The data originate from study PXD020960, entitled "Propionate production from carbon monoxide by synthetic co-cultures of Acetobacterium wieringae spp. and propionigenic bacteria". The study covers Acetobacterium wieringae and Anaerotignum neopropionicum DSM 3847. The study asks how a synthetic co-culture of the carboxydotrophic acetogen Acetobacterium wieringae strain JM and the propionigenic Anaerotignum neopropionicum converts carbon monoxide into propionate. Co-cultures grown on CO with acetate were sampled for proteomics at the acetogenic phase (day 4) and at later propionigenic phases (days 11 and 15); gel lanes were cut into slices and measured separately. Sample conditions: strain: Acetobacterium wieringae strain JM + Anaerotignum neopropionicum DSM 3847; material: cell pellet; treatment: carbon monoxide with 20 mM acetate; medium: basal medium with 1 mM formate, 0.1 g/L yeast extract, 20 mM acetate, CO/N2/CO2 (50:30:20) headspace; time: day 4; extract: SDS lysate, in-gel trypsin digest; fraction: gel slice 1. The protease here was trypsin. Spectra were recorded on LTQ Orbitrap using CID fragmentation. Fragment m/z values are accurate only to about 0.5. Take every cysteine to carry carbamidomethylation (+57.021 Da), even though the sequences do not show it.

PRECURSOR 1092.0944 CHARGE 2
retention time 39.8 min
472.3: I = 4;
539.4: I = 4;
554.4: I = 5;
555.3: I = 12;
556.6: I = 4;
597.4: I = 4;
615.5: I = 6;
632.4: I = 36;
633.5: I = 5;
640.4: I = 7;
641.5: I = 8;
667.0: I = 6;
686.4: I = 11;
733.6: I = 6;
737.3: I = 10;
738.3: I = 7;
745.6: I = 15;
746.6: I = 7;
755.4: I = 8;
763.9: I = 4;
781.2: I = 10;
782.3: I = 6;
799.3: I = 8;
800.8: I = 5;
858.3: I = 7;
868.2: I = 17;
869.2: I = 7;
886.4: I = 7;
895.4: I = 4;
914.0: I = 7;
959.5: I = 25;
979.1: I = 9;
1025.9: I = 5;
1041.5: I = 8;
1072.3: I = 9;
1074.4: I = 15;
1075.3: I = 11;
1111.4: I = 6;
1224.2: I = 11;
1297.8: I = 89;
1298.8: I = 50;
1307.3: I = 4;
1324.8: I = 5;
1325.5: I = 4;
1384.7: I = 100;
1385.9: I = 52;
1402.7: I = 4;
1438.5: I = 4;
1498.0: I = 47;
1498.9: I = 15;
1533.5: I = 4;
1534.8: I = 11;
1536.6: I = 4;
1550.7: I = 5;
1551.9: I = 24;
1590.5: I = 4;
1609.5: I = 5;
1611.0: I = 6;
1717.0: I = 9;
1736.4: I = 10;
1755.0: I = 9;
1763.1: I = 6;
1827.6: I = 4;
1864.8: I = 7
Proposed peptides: {"IDQDTIISPQLTLLGQQGSR": "high"}
PTMs: none; Molecular formula: C93H159N27O33; Theoretical neutral mass: 2182.1594 Da; Cleavages seen: 11 of 19; Observed mass: 2182.174 Da; Order not fixed by the main ion series: I1-Q3, P9-Q10, G15-R20
Interpreted peaks: {"1384.7": "y(13)", "1297.8": "y(12)", "1298.8": "y(12) M+1", "1498.0": "y(14)", "632.4": "y(6)", "959.5": "y(9)", "1551.9": "b(14)", "868.2": "b(8)-H2O", "745.6": "y(7)", "1498.9": "y(14) M+1", "555.3": "b(5)-H2O", "686.4": "b(6)", "1534.8": "b(14)-NH3", "781.2": "b(7)-H2O", "799.3": "b(7)", "914.0": "y(17)(2+)", "886.4": "b(8)", "746.6": "y(7) M+1", "869.2": "b(8)-H2O M+1", "1111.4": "b(10)", "1611.0": "y(15)", "633.5": "y(6) M+1", "1325.5": "b(12)", "472.3": "b(4)"}